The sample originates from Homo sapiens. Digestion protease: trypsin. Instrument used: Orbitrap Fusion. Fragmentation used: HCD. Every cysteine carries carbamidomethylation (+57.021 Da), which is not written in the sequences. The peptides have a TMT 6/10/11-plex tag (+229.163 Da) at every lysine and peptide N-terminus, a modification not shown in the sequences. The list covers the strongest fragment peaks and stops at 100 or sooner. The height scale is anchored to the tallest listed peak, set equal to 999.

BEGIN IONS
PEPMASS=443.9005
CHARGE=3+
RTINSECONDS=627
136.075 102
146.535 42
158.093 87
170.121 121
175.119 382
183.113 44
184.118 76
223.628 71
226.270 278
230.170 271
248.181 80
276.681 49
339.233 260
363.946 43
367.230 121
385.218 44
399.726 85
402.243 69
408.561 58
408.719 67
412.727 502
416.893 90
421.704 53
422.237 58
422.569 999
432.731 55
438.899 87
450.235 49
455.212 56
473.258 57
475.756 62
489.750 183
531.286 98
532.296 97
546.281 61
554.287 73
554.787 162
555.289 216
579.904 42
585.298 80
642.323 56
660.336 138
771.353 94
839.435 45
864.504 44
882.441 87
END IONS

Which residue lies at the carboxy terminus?
R, that is, arginine.

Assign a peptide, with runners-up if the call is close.
HM[+15.9949]REENLR
ID confidence: 99%

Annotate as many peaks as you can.
y1-17 at 158.093, y1 at 175.119, b1^2+ at 184.118, whole tag at 230.170, a1 at 339.233, b1 at 367.230, y3-17 at 385.218, y3 at 402.243, y6^2+ at 408.719, prec-64^3+ at 422.569, y4 at 531.286, y5-18 at 642.323, y5 at 660.336

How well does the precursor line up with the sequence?
The error is -1.9 ppm, given a calculated m/z of 443.9013.